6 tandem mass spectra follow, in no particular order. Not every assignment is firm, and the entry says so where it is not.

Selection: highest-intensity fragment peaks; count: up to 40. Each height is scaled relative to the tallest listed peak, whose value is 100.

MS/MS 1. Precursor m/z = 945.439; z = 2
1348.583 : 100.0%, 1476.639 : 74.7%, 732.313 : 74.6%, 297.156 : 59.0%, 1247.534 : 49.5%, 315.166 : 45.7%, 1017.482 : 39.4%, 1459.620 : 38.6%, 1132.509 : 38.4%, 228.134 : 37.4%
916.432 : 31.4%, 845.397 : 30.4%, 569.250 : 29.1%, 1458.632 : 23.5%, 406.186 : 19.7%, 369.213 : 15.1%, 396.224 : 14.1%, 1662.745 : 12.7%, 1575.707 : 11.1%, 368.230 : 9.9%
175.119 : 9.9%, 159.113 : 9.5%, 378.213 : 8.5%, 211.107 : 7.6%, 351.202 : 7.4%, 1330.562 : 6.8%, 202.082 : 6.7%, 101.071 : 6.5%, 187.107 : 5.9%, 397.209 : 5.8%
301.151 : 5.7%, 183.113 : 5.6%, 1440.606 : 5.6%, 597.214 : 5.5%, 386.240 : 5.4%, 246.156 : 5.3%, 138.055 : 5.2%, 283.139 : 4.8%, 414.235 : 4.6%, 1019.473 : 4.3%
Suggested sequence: LNSLQSDDTALYYC(cam)AR
How sure: favoured
Ion assignments:
| m/z | ion |
|---|---|
| 101.071 | immonium Q |
| 175.119 | y1 |
| 202.082 | int NS |
| 211.107 | b2-NH3 |
| 228.134 | b2 |
| 246.156 | y2 |
| 297.156 | b3-H2O |
| 315.166 | b3 |
| 406.186 | y3 |
| 569.250 | y4 |
| 732.313 | y5 |
| 845.397 | y6 |
| 916.432 | y7 |
| 1017.482 | y8 |
| 1132.509 | y9 |
| 1247.534 | y10 |
| 1575.707 | y13 |
| 1662.745 | y14 |

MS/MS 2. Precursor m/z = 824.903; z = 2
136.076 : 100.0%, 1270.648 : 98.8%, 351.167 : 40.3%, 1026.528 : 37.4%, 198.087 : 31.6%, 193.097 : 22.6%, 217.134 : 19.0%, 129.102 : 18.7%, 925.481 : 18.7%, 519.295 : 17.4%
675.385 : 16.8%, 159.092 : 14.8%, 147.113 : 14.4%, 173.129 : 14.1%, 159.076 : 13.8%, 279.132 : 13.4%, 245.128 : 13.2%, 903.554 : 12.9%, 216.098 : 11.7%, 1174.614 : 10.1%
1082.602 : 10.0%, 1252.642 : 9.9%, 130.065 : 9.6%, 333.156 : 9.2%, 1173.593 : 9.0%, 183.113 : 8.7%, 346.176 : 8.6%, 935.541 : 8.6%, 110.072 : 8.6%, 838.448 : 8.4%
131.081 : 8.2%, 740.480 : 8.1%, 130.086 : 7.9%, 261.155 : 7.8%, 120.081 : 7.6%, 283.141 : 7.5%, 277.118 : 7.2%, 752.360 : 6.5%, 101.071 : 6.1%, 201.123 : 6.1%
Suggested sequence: ASGYTFPSYGVSWVK
How sure: favoured
Ion assignments:
| m/z | ion |
|---|---|
| 120.081 | immonium F |
| 129.102 | y1-H2O |
| 130.086 | y1-NH3 |
| 131.081 | a2 |
| 136.076 | immonium Y |
| 147.113 | y1 |
| 159.076 | b2 |
| 159.092 | immonium W |
| 198.087 | b3-H2O |
| 216.098 | b3 |
| 217.134 | int FP-CO |
| 245.128 | int FP |
| 346.176 | int TFP |
| 519.295 | y4 |
| 675.385 | y6 |
| 838.448 | y7 |
| 925.481 | y8 |
| 1252.642 | y11-H2O |
| 1270.648 | y11 |

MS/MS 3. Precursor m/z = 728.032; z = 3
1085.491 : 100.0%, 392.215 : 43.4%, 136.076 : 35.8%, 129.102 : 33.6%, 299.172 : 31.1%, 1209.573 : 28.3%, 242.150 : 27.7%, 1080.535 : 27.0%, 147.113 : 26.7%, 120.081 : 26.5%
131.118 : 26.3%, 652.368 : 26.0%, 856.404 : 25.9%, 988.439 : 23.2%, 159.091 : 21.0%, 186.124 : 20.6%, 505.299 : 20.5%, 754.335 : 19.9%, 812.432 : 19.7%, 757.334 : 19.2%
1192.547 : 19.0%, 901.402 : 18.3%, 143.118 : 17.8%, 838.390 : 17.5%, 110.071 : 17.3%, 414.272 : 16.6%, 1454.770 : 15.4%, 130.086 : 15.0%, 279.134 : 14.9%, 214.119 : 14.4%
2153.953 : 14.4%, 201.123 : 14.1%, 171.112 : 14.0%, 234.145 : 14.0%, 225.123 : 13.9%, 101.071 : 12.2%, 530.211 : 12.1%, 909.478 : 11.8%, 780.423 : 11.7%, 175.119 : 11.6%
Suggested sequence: no peptide assigned

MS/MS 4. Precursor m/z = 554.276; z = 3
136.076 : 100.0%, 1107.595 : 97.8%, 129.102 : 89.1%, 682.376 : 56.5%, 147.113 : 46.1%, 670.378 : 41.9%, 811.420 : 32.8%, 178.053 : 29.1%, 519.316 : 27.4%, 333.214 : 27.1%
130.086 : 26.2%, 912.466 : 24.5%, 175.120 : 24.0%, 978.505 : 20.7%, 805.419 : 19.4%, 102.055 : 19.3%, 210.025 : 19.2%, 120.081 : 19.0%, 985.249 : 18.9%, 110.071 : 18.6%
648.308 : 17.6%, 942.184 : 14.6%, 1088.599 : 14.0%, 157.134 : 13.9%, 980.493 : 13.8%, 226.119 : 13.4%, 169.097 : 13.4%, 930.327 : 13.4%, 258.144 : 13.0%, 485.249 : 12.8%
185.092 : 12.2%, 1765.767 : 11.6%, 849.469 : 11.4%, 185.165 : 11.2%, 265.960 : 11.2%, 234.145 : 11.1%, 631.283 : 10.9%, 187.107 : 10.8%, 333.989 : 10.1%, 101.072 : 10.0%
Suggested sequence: no confident match

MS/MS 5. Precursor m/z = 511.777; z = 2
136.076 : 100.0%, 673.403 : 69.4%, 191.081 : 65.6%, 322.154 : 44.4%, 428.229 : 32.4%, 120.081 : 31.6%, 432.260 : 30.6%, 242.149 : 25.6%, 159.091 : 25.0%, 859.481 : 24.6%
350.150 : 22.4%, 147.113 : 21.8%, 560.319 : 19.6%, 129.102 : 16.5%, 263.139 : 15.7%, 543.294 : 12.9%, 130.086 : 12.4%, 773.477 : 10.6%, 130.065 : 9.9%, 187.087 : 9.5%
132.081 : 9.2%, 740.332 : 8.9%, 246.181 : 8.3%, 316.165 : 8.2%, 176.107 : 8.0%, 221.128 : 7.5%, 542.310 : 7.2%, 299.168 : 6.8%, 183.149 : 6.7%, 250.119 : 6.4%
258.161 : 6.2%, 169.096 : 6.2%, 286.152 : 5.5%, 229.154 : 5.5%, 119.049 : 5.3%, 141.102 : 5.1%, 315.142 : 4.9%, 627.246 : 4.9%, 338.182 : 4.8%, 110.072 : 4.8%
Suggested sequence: YWINWIK
How sure: secure
Mods: none
Share of listed intensity explained: 51%
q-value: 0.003
Source protein: IgM heavy chain variable region (K7TRE7)
Specificity: one end was not made by the enzyme
Order not shown by the fragments: N4-I6
Ion assignments:
| m/z | ion |
|---|---|
| 129.102 | y1-H2O |
| 130.086 | y1-NH3 |
| 136.076 | immonium Y |
| 147.113 | y1 |
| 159.091 | immonium W |
| 322.154 | a2 |
| 350.150 | b2 |
| 542.310 | y4-H2O |
| 543.294 | y4-NH3 |
| 560.319 | y4 |
| 673.403 | y5 |
| 859.481 | y6 |

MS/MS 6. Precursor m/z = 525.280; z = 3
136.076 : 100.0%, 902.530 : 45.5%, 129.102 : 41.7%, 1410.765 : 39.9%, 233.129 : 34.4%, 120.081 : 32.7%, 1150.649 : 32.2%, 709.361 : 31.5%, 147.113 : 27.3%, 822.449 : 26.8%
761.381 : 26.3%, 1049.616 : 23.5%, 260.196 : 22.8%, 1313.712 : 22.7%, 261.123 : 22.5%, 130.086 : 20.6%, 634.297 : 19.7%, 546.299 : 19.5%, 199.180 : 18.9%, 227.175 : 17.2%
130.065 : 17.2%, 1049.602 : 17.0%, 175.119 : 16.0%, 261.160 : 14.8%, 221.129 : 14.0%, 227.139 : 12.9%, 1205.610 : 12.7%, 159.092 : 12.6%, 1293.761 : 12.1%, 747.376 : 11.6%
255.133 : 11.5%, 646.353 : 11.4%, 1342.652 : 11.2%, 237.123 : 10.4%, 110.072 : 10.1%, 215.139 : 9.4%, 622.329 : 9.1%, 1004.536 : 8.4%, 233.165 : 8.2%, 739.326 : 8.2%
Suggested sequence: YPYTFGGGTKLEIK
How sure: secure
Mods: none
Share of listed intensity explained: 53%
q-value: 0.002
Specificity: one end was not made by the enzyme
Order not shown by the fragments: G6-E12
Ion assignments:
| m/z | ion |
|---|---|
| 120.081 | immonium F |
| 129.102 | y1-H2O |
| 130.086 | y1-NH3 |
| 136.076 | immonium Y |
| 147.113 | y1 |
| 233.129 | a2 |
| 260.196 | y2 |
| 261.123 | b2 |
| 902.530 | y9 |
| 1049.602 | y10 |
| 1150.649 | y11 |
| 1313.712 | y12 |
| 1410.765 | y13 |

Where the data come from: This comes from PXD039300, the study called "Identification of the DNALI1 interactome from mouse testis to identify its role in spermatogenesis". The material is from Mus musculus. The digesting enzyme was trypsin. Where isotope peaks gave a fragment's charge, it was converted to its singly charged m/z.